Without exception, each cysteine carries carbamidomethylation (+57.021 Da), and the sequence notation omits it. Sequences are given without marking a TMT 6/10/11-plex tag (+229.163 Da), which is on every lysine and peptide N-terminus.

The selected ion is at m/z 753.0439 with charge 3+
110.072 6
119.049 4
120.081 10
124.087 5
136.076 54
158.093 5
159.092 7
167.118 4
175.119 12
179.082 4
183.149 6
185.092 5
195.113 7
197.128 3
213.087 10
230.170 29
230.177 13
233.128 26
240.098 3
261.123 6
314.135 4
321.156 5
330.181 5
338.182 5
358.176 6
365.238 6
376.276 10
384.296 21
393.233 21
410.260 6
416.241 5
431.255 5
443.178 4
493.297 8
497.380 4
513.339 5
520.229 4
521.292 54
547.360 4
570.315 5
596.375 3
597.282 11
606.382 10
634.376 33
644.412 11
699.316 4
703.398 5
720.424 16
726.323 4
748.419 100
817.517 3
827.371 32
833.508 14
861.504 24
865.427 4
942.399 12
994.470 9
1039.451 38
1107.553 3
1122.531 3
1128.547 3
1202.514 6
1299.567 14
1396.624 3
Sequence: YQLNLPPYPDTECVYR (confidence 0.99)
Mods: only the fixed ones | Backbone bonds with an ion: 14 of 15 | Source protein: NAD(P)H-hydrate epimerase (NAXE, Q8NCW5) | Position in protein: 271-286 | Residues whose order the peaks leave open: C13-V14
Fragment assignments:
| m/z | ion |
|---|---|
| 136.076 | immonium Y |
| 158.093 | y1-NH3 |
| 167.118 | internal PP-CO |
| 175.119 | y1 |
| 185.092 | internal PD-CO |
| 195.113 | internal PP |
| 213.087 | internal PD |
| 230.170 | tag ion |
| 233.128 | internal PY-CO |
| 261.123 | internal PY |
| 314.135 | internal PDT |
| 321.156 | y2-NH3 |
| 338.182 | y2 |
| 358.176 | internal PPY |
| 365.238 | a1 |
| 393.233 | b1 |
| 443.178 | internal PDTE |
| 493.297 | a2 |
| 520.229 | y8²⁺ |
| 521.292 | b2 |
| 597.282 | y4 |
| 606.382 | a3 |
| 634.376 | b3 |
| 720.424 | a4 |
| 726.323 | y5 |
| 748.419 | b4 |
| 827.371 | y6 |
| 833.508 | a5 |
| 861.504 | b5 |
| 942.399 | y7 |
| 1039.451 | y8 |
| 1202.514 | y9 |
| 1299.567 | y10 |
| 1396.624 | y11 |

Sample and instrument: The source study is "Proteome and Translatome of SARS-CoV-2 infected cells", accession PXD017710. The sample material stems from Homo sapiens. Conditions of this sample: run type: fraction series; material: cells; fraction: 3. Proteolytic enzyme: trypsin. Acquired on Q Exactive HF with HCD.